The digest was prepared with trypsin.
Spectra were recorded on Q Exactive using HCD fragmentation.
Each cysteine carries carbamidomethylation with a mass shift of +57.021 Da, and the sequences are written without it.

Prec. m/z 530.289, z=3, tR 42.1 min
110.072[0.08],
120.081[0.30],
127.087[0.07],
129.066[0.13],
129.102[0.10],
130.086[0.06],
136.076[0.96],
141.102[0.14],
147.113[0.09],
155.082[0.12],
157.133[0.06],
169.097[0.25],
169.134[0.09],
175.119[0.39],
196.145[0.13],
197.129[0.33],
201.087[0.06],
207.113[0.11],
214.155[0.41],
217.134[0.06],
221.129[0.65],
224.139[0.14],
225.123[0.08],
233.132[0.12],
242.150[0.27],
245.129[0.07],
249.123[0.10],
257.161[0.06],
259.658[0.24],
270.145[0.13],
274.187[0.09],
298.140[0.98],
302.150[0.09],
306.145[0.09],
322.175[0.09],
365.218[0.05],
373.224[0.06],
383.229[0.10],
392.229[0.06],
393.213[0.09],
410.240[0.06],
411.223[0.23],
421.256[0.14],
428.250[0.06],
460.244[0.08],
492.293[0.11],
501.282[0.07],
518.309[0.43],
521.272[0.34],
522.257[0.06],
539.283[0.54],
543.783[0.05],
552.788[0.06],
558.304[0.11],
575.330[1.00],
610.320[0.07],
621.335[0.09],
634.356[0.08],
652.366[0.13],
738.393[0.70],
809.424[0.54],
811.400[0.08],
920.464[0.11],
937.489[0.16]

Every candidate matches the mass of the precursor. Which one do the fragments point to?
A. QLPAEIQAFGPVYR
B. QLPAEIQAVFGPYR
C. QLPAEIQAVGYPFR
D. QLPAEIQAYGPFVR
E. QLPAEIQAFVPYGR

D, sequence QLPAEIQAYGPFVR.

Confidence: 0.99
Marked peaks: 175.119 -> y1, 274.187 -> y2, 421.256 -> y3, 518.309 -> y4, 259.658 -> y4++, 575.330 -> y5, 738.393 -> y6, 809.424 -> y7, 937.489 -> y8, 242.150 -> b2, 410.240 -> b4, 539.283 -> b5, 652.366 -> b6, 257.161 -> y2-NH3, 501.282 -> y4-NH3, 558.304 -> y5-NH3, 920.464 -> y8-NH3, 224.139 -> b2-H2O, 225.123 -> b2-NH3, 322.175 -> b3-NH3, 392.229 -> b4-H2O, 393.213 -> b4-NH3, 521.272 -> b5-H2O, 522.257 -> b5-NH3, 634.356 -> b6-H2O, 214.155 -> a2, 127.087 -> internal GP-CO, 141.102 -> internal PA-CO, 155.082 -> internal GP, 169.097 -> internal PA, 201.087 -> internal AE, 217.134 -> internal PF-CO, 245.129 -> internal PF, 298.140 -> internal PAE, 302.150 -> internal GPF, 411.223 -> internal LPAE, 610.320 -> internal PAEIQA, 120.081 -> immonium F, 136.076 -> immonium Y